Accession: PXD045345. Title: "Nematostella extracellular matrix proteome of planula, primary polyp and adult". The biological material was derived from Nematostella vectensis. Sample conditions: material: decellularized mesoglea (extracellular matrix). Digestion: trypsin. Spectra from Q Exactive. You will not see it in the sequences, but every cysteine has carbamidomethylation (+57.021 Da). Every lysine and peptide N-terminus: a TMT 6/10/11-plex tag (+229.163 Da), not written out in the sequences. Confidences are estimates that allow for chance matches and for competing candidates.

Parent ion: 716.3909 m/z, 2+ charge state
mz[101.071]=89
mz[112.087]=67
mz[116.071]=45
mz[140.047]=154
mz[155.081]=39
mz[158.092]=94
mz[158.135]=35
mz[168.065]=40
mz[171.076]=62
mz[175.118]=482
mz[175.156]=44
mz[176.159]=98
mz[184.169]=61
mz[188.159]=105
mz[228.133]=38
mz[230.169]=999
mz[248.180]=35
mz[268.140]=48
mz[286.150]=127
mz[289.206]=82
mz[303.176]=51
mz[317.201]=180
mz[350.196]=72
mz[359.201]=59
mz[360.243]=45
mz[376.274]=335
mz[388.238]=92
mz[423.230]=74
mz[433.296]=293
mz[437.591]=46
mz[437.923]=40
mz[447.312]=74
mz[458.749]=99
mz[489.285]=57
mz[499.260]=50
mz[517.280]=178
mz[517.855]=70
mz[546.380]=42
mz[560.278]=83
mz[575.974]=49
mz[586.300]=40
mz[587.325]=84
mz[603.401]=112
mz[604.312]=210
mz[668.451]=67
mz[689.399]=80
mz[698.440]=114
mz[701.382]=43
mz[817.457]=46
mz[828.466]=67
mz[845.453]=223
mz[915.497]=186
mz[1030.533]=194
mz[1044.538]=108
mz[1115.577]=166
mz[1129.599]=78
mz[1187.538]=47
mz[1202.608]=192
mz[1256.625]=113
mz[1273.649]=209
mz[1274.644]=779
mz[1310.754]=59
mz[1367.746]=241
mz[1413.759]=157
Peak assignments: y1 = 175.12; y2 = 303.18; y5 = 587.33; y7 = 828.47; y8 = 915.50; y9 = 1044.54; y10 = 1115.58; b1 = 317.20; b2 = 388.24; b3 = 517.28; b4 = 604.31; b6 = 845.45; b8 = 1030.53; b9 = 1129.60; y1-NH3 = 158.09; y2-NH3 = 286.15; y4-NH3 = 499.26; b4-H2O = 586.30; a1 = 289.21; a2 = 360.24; a3 = 489.29; a6 = 817.46; immonium Q = 101.07; immonium R-NH3 = 112.09; whole tag = 230.17
Proposed peptides:
1. SAESLQANVQR 0.99
Precursor error: -0.6 ppm
Explained intensity: 48%
Bonds covered: 8 of 10
Protein's organism: Nematostella vectensis
Precursor neutral mass: 1430.767 Da
Residues the ladder does not order: L5-Q6, A7-N8